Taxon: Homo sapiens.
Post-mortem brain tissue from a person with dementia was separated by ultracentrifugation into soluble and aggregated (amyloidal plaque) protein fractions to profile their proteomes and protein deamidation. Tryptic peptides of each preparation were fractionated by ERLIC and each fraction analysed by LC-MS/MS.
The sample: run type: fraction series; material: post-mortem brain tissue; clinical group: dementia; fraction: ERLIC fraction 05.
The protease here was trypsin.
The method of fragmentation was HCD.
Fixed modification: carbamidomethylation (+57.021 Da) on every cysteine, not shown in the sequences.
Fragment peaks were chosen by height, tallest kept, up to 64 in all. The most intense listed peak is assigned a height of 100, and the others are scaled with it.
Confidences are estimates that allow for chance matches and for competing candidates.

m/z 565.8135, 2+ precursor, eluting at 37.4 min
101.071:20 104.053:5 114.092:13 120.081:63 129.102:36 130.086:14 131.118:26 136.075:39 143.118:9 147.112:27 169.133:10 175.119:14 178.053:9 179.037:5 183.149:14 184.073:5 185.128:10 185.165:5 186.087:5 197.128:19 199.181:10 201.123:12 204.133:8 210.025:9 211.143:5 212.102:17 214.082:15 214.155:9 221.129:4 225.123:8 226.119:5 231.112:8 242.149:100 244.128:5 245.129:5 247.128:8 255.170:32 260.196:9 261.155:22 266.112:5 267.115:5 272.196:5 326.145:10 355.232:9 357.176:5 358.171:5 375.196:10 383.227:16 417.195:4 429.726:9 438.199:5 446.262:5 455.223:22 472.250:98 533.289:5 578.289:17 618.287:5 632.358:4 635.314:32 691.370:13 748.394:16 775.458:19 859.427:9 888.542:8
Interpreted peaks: y1 +K 147.112, y2 +N 261.155, y3 +N 375.196, y4 +P 472.250, y5 +Y 635.314, y6 +L 748.394, b2 +(+42.01)-VL 255.170, b3 +Q 383.227, y1-H2O 129.102, y1-NH3 130.086, y2-NH3 244.128, y3-NH3 358.171, y4-NH3 455.223, y5-NH3 618.287, y7-NH3 859.427, a1 114.092, a3 355.232, int(PNN) 326.145, imm Q 101.071, imm Y 136.075
Proposed sequence: (+42.01)-VLQLYPNNK [almost certain]
Formula: C52H83N13O15
Mass error: -0.6 ppm
Taxon: Homo sapiens
Precursor neutral mass: 1129.612 Da
Residues whose order the peaks leave open: V1-L2